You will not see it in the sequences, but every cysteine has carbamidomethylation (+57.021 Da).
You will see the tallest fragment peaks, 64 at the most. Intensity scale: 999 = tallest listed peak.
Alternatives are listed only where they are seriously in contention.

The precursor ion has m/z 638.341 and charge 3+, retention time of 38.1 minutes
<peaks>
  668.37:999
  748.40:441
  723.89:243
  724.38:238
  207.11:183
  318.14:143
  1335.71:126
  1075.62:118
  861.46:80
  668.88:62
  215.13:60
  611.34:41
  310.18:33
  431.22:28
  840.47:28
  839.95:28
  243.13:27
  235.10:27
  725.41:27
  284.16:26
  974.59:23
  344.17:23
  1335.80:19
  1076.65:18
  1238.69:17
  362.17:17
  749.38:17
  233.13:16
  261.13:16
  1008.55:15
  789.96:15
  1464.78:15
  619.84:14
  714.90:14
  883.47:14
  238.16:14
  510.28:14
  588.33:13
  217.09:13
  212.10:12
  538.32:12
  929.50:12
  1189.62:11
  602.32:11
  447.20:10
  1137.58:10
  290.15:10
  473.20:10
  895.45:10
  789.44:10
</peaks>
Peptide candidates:
1. FSTIEPYTILHTSIYK (confidence 99%)
Mods: none
Chemical formula: C91H137N19O26
Bonds covered: 13 of 15
Protein: Peptidase A1 (COLO4_21659, A0A1R3IRZ1)
Protein's organism: Corchorus olitorius
Residues whose order the peaks leave open: S13-I14, Y15-K16
Explained peaks:
a2: 207.11
b2-H2O: 217.09
int PY-CO: 233.13
b2: 235.10
int IE: 243.13
int PY: 261.13
y2: 310.18
b3-H2O: 318.14
int PYT-H2O: 344.17
int PYT: 362.17
b4-H2O: 431.22
y4: 510.28
y9^2: 538.32
y5: 611.34
y10^2: 619.84
y11^2: 668.37
y12-H2O^2: 723.89
y12-NH3^2: 724.38
y6: 748.40
y13^2: 789.44
y13^2 isotope: 789.96
y14^2: 839.95
y7: 861.46
y15^2: 883.47
y8: 974.59
y9: 1075.62
y10: 1238.69
y11: 1335.71
y12: 1464.78

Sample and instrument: Organism: Corchorus olitorius. Recorded for this sample: strain: O-4; material: seedling. The peptides come from proteins digested with trypsin. Which instrument? TripleTOF 6600.